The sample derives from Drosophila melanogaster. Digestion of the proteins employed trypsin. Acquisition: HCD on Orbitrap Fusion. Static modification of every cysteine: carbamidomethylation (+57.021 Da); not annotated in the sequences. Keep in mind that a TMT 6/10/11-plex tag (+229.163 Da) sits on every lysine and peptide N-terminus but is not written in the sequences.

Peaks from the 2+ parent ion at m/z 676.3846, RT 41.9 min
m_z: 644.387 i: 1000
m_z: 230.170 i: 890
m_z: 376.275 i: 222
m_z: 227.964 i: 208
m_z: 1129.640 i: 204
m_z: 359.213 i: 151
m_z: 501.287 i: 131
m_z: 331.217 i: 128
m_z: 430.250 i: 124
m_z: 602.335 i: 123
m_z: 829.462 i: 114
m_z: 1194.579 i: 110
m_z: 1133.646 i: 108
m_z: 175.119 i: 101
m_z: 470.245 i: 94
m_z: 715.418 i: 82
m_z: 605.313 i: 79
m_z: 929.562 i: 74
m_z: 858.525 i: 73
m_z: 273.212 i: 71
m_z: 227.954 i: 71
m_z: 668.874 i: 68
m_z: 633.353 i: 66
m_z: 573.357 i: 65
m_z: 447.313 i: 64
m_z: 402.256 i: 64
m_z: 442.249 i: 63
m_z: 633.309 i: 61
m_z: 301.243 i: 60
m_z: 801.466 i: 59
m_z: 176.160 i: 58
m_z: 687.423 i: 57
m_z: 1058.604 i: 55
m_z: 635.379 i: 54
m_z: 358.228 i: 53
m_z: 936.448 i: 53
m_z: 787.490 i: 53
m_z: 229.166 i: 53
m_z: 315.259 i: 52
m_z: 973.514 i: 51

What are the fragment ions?
parent-CH4SO++ at 644.387 | tag ion at 230.170 | y1 at 376.275 | b1 at 359.213 | b3 at 501.287 | a1 at 331.217 | b2 at 430.250 | b4 at 602.335 | b6 at 829.462 | b5 at 715.418 | y7-CH4SO at 929.562 | y6-CH4SO at 858.525 | y3-CH4SO at 573.357 | a2 at 402.256 | a6 at 801.466 | a5 at 687.423 | y5-CH4SO at 787.490

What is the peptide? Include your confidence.
EAATLNM[Oxidation]K
Reliability: very strong, 99%
Other possibilities: none

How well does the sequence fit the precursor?
With a calculated m/z of 676.3864, the error comes to -2.7 ppm.

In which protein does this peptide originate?
Serine/threonine-protein phosphatase PP2A 65 kDa regulatory subunit (Pp2A-29B, P36179), residues 462 to 469.